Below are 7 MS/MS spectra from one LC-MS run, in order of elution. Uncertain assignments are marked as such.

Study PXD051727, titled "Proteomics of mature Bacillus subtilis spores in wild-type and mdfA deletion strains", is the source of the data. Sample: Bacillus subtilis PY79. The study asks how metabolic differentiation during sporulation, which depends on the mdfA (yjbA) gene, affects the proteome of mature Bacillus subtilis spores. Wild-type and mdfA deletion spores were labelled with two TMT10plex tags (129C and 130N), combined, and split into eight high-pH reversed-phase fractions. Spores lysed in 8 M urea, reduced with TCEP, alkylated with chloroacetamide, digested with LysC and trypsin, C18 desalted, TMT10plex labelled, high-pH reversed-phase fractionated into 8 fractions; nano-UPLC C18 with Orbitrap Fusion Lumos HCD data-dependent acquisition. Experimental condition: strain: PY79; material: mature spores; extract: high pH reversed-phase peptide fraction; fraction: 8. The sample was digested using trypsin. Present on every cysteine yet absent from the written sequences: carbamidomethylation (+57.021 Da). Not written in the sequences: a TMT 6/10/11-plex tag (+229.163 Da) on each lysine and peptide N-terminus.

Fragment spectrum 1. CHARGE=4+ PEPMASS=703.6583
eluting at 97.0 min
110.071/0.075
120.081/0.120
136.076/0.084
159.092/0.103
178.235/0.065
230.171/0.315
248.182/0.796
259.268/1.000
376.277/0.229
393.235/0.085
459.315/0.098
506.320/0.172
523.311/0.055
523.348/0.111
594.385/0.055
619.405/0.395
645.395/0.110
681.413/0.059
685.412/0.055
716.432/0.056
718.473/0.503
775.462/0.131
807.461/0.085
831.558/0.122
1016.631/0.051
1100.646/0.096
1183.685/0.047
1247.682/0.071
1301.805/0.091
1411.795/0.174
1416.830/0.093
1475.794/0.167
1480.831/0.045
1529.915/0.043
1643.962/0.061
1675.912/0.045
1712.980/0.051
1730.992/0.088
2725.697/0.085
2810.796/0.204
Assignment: YLLVINASNIDKDLAWM(ox)K via the M+1 peak
Estimated confidence: probable
Formula: C121[13C]12H215N26[15N]3O34S; Share of listed intensity explained: 44%; Taxon: Bacillus subtilis
Annotation: 136.08 -> immonium Y, 159.09 -> immonium W, 230.17 -> cleaved tag, 376.28 -> y1, 393.24 -> b1, 459.32 -> y2-CH4SO, 506.32 -> b2, 523.31 -> y2, 619.41 -> b3, 645.40 -> y3-CH4SO, 716.43 -> y4-CH4SO, 718.47 -> b4, 831.56 -> b5, 1016.63 -> b7, 1301.81 -> y7-CH4SO, 1416.83 -> y8-CH4SO, 1480.83 -> y8, 1529.92 -> y9-CH4SO, 1643.96 -> y10-CH4SO, 1730.99 -> y11-CH4SO

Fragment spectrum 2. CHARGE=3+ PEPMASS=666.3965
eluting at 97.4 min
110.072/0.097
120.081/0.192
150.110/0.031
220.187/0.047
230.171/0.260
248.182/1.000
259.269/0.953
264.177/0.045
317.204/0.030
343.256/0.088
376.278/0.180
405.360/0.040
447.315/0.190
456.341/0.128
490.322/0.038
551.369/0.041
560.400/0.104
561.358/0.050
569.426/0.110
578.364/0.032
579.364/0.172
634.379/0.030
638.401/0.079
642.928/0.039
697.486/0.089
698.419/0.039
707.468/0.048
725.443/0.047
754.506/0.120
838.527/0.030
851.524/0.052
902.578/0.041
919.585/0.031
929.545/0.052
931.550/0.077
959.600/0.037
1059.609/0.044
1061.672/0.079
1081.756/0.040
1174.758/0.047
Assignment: IIIQGFGN(deam)AGSFLAK via the M+2 peak
Estimated confidence: probable
Other contenders: IIIQGFGNAGSFLAK via the M+3 peak (unlikely)
The 1 Da shift has two readings: isotope or deamidation.
Formula: C88[13C]8H153N19[15N]2O24; Share of listed intensity explained: 32%; Taxon: Bacillus subtilis
Annotation, assuming the first: 120.08 -> immonium F, 230.17 -> cleaved tag, 343.26 -> b1, 376.28 -> y1, 447.32 -> y2, 456.34 -> b2, 560.40 -> y3, 569.43 -> b3, 697.49 -> b4, 707.47 -> y4, 754.51 -> b5, 851.52 -> y6

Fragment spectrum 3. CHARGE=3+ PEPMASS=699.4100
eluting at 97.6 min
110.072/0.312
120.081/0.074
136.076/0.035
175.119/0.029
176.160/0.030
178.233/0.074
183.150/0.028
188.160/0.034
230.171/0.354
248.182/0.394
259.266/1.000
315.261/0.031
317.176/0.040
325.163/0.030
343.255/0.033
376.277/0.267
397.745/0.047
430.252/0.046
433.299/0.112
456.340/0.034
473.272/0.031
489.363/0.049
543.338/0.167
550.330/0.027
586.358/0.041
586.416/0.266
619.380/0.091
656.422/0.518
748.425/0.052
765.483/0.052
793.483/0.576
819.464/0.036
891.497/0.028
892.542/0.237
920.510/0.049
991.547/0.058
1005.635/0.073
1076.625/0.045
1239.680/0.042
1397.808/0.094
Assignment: EAIIHVIVATAEWGK via the M+1 peak
Estimated confidence: probable
Formula: C92[13C]8H161N21[15N]2O25; Share of listed intensity explained: 50%; Taxon: Bacillus subtilis
Annotation: 110.07 -> immonium H, 230.17 -> cleaved tag, 376.28 -> y1, 430.25 -> b2, 433.30 -> y2, 543.34 -> b3, 619.38 -> y3, 656.42 -> b4, 748.43 -> y4, 765.48 -> a5, 793.48 -> b5, 819.46 -> y5, 920.51 -> y6, 991.55 -> y7, 1005.64 -> b7

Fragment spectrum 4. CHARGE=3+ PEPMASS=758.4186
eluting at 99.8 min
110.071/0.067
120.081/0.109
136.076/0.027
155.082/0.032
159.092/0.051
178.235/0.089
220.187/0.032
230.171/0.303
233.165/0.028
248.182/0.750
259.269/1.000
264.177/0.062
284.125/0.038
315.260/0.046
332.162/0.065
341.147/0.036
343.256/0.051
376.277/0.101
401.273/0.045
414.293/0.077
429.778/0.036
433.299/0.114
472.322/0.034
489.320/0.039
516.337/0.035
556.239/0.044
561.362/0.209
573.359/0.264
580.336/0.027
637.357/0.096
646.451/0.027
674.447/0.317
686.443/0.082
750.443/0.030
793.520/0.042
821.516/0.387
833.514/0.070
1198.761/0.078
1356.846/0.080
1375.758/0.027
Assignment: IAFLFPGQGSQFIGM(ox)GK via the M+1 peak
Estimated confidence: possible
Other contenders: IAFLFPGQGSQ(deam)FIGM(ox)GK (unlikely); IAFLFPGQ(deam)GSQFIGM(ox)GK (unlikely)
The 1 Da shift has two readings: isotope or deamidation.
Taxon: Bacillus subtilis
Annotation, assuming the first: 120.08 -> immonium F, 230.17 -> cleaved tag, 315.26 -> a1, 343.26 -> b1, 376.28 -> y1, 414.29 -> b2, 433.30 -> y2, 516.34 -> y3-CH4SO, 561.36 -> b3, 573.36 -> y4-CH4SO, 580.34 -> y3, 637.36 -> y4, 646.45 -> a4, 674.45 -> b4, 686.44 -> y5-CH4SO, 750.44 -> y5, 793.52 -> a5, 821.52 -> b5, 833.51 -> y6-CH4SO, 1375.76 -> b11

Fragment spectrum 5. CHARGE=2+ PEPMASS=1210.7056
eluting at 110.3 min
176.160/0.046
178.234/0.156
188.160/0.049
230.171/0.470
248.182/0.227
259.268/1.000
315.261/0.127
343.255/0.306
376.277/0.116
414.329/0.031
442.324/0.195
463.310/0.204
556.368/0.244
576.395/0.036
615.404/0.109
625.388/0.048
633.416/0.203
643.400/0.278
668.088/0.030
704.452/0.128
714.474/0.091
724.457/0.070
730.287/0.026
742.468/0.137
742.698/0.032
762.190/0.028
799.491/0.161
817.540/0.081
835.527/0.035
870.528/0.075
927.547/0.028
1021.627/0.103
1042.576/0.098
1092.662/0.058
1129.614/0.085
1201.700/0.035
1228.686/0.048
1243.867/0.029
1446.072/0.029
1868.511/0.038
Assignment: LVNSVGAGDSVVAGFLAGISK via the M+1 peak
Estimated confidence: confident
Formula: C103[13C]8H185N25[15N]2O32; Share of listed intensity explained: 67%; Taxon: Bacillus subtilis
Annotation: 230.17 -> cleaved tag, 315.26 -> a1, 343.26 -> b1, 376.28 -> y1, 414.33 -> a2, 442.32 -> b2, 463.31 -> y2, 556.37 -> b3, 576.40 -> y3, 615.40 -> y4-H2O, 625.39 -> b4-H2O, 633.42 -> y4, 643.40 -> b4, 704.45 -> y5, 714.47 -> a5, 724.46 -> b5-H2O, 742.47 -> b5, 799.49 -> b6, 817.54 -> y6, 870.53 -> b7, 927.55 -> b8, 1021.63 -> y8, 1042.58 -> b9, 1092.66 -> y9, 1129.61 -> b10, 1201.70 -> p-NH3^2, 1228.69 -> b11

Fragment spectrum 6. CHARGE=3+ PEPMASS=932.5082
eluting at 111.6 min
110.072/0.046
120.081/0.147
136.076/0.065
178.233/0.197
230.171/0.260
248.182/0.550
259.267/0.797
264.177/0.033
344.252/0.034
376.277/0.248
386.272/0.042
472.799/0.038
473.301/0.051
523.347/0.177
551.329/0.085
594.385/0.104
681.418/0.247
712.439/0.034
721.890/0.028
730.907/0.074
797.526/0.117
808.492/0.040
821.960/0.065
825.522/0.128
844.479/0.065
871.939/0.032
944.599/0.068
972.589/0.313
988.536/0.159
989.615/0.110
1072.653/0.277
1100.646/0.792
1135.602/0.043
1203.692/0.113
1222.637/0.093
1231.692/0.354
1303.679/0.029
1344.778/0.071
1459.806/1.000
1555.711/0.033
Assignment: RPTGALFQMIDLSFGSYSAFK via the M+1 peak
Estimated confidence: confident
Formula: C124[13C]8H202N28[15N]2O34S; Share of listed intensity explained: 71%; Taxon: Bacillus subtilis
Annotation: 120.08 -> immonium F, 136.08 -> immonium Y, 230.17 -> cleaved tag, 376.28 -> y1, 386.27 -> b1, 523.35 -> y2, 594.39 -> y3, 681.42 -> y4, 712.44 -> b5, 721.89 -> b11-NH3^2, 797.53 -> a6, 808.49 -> b6-NH3, 821.96 -> b13-NH3^2, 825.52 -> b6, 844.48 -> y5, 944.60 -> a7, 972.59 -> b7, 988.54 -> y7, 1072.65 -> a8, 1100.65 -> b8, 1135.60 -> y8, 1203.69 -> a9, 1222.64 -> y9, 1231.69 -> b9, 1344.78 -> b10, 1459.81 -> b11

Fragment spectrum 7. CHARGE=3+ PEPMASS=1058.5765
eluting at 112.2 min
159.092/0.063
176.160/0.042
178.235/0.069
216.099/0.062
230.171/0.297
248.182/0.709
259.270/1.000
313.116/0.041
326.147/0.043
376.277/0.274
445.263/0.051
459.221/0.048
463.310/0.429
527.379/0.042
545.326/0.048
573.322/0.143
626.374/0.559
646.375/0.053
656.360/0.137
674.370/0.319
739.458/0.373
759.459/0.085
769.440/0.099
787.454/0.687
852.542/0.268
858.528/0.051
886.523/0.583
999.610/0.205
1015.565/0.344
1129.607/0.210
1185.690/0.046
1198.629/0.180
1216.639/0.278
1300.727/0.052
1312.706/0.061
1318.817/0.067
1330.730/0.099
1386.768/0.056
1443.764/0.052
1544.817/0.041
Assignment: TNQTLVENSLNTQLSNWFLLYSK via the M+2 peak
Estimated confidence: probable
Formula: C138[13C]8H229N33[15N]2O43; Share of listed intensity explained: 73%; Taxon: Bacillus subtilis
Annotation: 159.09 -> immonium W, 216.10 -> int NT, 230.17 -> cleaved tag, 376.28 -> y1, 445.26 -> b2, 463.31 -> y2, 545.33 -> a3, 573.32 -> b3, 626.37 -> y3, 646.38 -> a4, 656.36 -> b4-H2O, 674.37 -> b4, 739.46 -> y4, 759.46 -> a5, 769.44 -> b5-H2O, 787.45 -> b5, 852.54 -> y5, 858.53 -> a6, 886.52 -> b6, 999.61 -> y6, 1015.57 -> b7, 1129.61 -> b8, 1185.69 -> y7, 1198.63 -> b9-H2O, 1216.64 -> b9, 1312.71 -> b10-NH3, 1386.77 -> y9, 1443.76 -> b11, 1544.82 -> b12